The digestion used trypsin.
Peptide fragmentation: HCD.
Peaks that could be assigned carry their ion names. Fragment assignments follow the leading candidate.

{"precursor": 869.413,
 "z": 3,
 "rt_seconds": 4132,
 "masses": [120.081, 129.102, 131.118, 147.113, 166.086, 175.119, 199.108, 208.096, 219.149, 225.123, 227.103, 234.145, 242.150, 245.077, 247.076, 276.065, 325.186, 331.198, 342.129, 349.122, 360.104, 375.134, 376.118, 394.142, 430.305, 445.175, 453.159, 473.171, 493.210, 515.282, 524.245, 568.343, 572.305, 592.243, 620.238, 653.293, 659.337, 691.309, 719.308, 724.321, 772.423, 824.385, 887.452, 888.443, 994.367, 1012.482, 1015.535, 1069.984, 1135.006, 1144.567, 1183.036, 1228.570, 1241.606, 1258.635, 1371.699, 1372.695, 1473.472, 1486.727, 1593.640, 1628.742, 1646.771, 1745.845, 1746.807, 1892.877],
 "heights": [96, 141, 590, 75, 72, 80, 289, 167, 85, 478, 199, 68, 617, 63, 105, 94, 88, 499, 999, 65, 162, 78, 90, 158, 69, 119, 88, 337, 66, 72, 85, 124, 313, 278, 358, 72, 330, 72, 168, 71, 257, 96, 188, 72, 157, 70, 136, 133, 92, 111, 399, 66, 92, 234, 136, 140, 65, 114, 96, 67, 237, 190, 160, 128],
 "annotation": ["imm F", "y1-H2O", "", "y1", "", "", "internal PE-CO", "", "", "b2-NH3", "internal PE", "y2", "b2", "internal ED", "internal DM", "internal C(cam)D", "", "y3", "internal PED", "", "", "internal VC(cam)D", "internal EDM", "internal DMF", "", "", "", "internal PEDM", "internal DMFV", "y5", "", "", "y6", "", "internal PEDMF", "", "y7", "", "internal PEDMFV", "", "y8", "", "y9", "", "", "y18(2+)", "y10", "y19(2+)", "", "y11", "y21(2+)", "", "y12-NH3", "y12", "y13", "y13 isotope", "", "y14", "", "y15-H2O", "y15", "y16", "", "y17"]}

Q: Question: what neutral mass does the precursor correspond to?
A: Computed: 2605.217 Da. Method: (m/z − 1.00728) × 3.

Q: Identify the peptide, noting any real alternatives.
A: IQPEDMFVC(cam)DINEKDISGPSPSK
How sure: 99%

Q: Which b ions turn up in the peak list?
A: b2.